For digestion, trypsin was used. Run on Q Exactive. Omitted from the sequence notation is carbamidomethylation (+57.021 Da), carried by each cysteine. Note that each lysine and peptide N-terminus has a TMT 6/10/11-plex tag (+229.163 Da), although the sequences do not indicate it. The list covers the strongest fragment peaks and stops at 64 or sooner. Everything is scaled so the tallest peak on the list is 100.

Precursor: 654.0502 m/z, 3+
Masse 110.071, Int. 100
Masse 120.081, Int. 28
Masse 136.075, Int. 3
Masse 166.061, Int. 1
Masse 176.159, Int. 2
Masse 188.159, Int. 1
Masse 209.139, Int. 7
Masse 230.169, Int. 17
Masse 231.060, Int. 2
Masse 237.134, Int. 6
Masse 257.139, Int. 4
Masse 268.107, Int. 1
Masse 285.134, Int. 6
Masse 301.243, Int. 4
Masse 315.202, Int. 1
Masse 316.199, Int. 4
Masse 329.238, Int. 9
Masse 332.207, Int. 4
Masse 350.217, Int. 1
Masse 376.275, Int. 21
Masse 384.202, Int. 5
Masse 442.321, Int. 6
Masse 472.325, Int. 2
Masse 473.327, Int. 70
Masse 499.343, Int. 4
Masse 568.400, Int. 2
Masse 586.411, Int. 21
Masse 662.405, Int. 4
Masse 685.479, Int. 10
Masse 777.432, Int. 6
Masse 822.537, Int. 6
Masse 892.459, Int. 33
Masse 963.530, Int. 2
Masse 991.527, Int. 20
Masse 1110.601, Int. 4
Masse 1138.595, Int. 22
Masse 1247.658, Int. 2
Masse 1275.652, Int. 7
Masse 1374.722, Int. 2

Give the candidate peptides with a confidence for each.
* VIGYDDVFHVLPK | secure, 99%

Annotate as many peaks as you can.
imm. H: 110.071
imm. F: 120.081
imm. Y: 136.075
internal-HV-CO: 209.139
whole tag: 230.169
internal-DD: 231.060
internal-HV: 237.134
internal-FH-CO: 257.139
internal-FH: 285.134
a1: 301.243
b1: 329.238
internal-HVL: 350.217
y1: 376.275
internal-VFH: 384.202
b2: 442.321
y2: 473.327
b3: 499.343
y3-H2O: 568.400
y3: 586.411
b4: 662.405
y4: 685.479
b5: 777.432
y5: 822.537
b6: 892.459
a7: 963.530
b7: 991.527
a8: 1110.601
b8: 1138.595
a9: 1247.658
b9: 1275.652
b10: 1374.722

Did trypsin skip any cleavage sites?
Missed sites: 0.

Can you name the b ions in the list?
b1, b2, b3, b4, b5, b6, b7, b8, b9 and b10.

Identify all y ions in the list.
y1, y2, y3, y4 and y5.

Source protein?
BTB domain-containing protein (NEMVEDRAFT_v1g110745, A7SAC2), residues 127 to 139.